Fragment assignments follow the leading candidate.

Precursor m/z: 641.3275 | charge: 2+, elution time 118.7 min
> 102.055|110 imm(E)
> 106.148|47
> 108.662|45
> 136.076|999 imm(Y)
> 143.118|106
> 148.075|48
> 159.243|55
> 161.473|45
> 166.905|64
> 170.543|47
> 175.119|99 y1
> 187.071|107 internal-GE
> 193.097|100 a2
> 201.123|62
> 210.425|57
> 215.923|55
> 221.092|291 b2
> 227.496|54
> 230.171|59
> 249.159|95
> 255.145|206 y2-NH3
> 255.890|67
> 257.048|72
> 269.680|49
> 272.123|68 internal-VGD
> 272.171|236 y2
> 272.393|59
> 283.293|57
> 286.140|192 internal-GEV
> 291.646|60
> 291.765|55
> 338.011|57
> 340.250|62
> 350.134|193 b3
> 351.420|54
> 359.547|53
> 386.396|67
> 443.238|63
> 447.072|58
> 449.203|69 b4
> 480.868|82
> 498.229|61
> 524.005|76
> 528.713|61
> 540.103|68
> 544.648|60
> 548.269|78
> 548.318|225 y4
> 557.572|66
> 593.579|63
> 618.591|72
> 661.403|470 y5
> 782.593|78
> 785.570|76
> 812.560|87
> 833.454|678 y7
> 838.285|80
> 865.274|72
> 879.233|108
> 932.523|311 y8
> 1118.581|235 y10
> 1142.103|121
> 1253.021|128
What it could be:
  YGEVGDIYIPR [0.99]
PTMs: none | Theoretical neutral mass: 1280.6401 Da | Bond coverage: 8 of 10 | From protein: Splicing factor, arginine/serine-rich 2 (MGAL_10B028012, A0A8B6BML0) | Protein positions: 37-47 | Measured neutral mass: 1280.640 Da | Order taken from the database: G5-D6, Y8-I9

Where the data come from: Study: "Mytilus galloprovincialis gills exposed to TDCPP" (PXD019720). The analysed material came from Mytilus galloprovincialis. Conditions of this sample: run type: fraction series; material: gills; mixed conditions: control, solvent control (acetone) and TDCPP 10 µg/L at 7 and 28 days; extract: high pH reversed-phase peptide fraction; fraction: fraction 1. The protease here was trypsin. MS instrument: LTQ Orbitrap Elite.